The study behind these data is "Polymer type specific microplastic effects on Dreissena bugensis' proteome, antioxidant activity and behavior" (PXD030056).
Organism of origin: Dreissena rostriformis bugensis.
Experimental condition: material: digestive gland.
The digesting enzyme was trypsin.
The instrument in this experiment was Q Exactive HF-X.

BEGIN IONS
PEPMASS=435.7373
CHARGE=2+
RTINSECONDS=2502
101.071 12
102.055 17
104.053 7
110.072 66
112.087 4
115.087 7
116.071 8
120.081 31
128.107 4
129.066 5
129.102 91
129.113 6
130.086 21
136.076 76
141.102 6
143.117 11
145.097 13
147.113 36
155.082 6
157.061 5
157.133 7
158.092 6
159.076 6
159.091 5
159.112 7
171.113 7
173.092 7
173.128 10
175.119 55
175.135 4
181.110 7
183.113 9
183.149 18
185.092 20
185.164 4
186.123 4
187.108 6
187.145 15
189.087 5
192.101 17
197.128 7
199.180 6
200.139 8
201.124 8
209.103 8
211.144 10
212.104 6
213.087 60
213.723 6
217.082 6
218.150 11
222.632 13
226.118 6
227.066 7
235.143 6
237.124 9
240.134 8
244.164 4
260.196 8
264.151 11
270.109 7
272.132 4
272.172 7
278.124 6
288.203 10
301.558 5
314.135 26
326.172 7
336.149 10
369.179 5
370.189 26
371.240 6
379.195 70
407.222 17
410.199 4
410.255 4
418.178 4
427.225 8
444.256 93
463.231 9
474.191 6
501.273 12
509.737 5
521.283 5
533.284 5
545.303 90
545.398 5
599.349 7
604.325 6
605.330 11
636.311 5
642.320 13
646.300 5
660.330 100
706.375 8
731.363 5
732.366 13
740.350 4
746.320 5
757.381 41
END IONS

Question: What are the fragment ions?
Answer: 175.12 (y1), 288.20 (y2), 545.30 (y4), 660.33 (y5), 757.38 (y6), 379.20 (y6^2), 211.14 (b2), 326.17 (b3), 158.09 (y1-NH3), 264.15 (y4-H2O^2), 642.32 (y5-H2O), 740.35 (y6-NH3), 370.19 (y6-H2O^2), 183.15 (a2), 427.23 (p-NH3^2), 101.07 (imm. Q), 102.06 (imm. E), 112.09 (imm. R-NH3), 129.11 (imm. R)

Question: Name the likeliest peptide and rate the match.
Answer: {"LPDEQIR": 0.85}

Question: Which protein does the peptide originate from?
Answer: Uncharacterized protein (DPMN_179920, A0A9D4IK02, Dreissena polymorpha), residues 68 to 74.

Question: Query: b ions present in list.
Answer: b2 and b3.

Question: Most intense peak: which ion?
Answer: mz=660.330; ion=y5; description=the last 5 residues (DEQIR), charge 1+